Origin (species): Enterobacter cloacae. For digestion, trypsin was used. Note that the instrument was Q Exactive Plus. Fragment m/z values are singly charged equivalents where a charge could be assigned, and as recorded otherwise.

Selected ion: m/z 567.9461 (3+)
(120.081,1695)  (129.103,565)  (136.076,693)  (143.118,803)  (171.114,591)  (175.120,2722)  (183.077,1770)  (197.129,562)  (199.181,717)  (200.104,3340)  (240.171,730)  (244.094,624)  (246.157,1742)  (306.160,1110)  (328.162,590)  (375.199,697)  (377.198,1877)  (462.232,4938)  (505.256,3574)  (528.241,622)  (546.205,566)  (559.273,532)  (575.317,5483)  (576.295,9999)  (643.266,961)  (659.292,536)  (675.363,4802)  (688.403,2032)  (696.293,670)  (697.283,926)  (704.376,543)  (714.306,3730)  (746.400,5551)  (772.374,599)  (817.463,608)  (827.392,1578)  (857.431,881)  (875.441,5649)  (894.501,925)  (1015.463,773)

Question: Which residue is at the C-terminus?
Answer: R = arginine.

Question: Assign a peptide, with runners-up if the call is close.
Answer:
1. AQQAEDAIEAVAQAMR, probability 99%

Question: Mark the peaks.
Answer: internal AV-28 143.118, internal AV 171.114, y1 175.120, b2-17 183.077, b2 200.104, y2 306.160, b3 328.162, y3 377.198, y4 505.256, b5 528.241, y5 576.295, b6 643.266, y6 675.363, b7-18 696.293, b7-17 697.283, b7 714.306, y7 746.400, b8 827.392, y8-18 857.431, y8 875.441